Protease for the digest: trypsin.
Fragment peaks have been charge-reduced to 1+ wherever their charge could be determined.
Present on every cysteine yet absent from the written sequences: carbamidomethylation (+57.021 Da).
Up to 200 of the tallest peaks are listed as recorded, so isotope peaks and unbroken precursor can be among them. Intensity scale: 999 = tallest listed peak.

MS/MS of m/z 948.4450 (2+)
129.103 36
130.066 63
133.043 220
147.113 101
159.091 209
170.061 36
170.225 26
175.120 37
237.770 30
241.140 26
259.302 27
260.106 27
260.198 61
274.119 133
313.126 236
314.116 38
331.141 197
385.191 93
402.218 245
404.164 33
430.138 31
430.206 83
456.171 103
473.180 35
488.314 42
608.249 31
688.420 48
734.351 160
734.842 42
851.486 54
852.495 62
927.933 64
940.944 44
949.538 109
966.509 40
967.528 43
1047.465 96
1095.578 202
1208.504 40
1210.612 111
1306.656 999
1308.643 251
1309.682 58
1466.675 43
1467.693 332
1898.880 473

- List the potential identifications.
  WSGVCPDGADYSLEVLK
Estimated confidence: 0.99

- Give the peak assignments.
  129.103 = y1-H2O | 133.043 = imm(C(cam)) | 147.113 = y1 | 159.091 = imm(W) | 260.106 = int. VC | 260.198 = y2 | 274.119 = b2 | 313.126 = b3-H2O | 331.141 = b3 | 430.138 = int. CPDG | 430.206 = b4 | 456.171 = int. PDGAD | 488.314 = y4 | 688.420 = y6 | 851.486 = y7 | 966.509 = y8 | 1306.656 = y12 | 1466.675 = y13